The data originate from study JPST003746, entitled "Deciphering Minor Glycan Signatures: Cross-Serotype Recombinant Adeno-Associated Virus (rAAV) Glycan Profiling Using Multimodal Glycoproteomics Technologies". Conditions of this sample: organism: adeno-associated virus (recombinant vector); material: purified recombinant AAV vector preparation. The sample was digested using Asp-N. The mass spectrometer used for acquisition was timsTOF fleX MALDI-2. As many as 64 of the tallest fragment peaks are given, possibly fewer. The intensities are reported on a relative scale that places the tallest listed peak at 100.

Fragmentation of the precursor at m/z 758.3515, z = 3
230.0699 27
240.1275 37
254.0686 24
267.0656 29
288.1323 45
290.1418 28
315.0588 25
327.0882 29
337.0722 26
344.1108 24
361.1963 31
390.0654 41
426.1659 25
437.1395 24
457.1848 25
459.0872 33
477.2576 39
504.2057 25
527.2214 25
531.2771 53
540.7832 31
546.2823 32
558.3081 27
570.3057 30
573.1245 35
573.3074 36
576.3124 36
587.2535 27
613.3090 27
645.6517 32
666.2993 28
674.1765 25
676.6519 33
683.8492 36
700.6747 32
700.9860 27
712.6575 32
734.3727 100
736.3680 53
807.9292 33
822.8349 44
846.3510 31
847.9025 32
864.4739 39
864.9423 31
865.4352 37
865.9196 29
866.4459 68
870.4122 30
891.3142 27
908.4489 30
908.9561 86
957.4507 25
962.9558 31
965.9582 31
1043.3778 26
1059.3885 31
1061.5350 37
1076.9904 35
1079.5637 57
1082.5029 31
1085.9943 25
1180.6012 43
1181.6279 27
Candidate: DNNNSNFTWTGASKYNLNGR (confidence 90%)
Precursor error: +3.1 ppm; Matched intensity: 25%; Bond coverage: 9 of 19; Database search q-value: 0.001; Precursor neutral mass: 2272.033 Da; Peptide ends: one end was not made by the enzyme
Fragment matches: b3-NH3 327.0882, y10-H2O^2 531.2771, y5 573.3074, y12^2 683.8492, y13^2 734.3727, y6 736.3680, y7 864.4739, y15^2 864.9423, y16^2 908.4489, y10-H2O 1061.5350, y10 1079.5637, y11 1180.6012